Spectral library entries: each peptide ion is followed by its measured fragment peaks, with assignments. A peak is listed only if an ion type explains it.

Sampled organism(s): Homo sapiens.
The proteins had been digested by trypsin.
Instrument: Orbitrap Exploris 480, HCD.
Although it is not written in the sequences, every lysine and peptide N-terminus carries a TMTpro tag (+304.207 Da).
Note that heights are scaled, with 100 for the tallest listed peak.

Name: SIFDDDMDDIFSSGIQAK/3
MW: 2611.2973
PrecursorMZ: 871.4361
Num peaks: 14
120.081 100 immonium F
305.214 40 tag ion
392.247 32 b1
451.320 92 y1
477.128 19 internal DDDM
489.280 21 y7-NH3++
505.331 54 b2
522.358 86 y2
633.391 25 y3-NH3
650.417 36 y3
652.400 46 b3
767.427 40 b4
997.479 68 b6
1358.579 59 b9
ID confidence: 99%

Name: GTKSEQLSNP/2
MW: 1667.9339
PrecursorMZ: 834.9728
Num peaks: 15
116.071 29 y1
213.087 17 y2-NH3
230.114 13 y2
305.214 54 tag ion
362.236 16 b1
463.284 14 b2
556.334 45 b5++
620.362 100 b6++
676.905 33 b7++
711.418 30 b8-H2O++
720.423 30 b8++
768.934 10 b9-NH3++
777.443 17 b9++
895.578 9 b3
1239.724 14 b6
ID confidence: 99%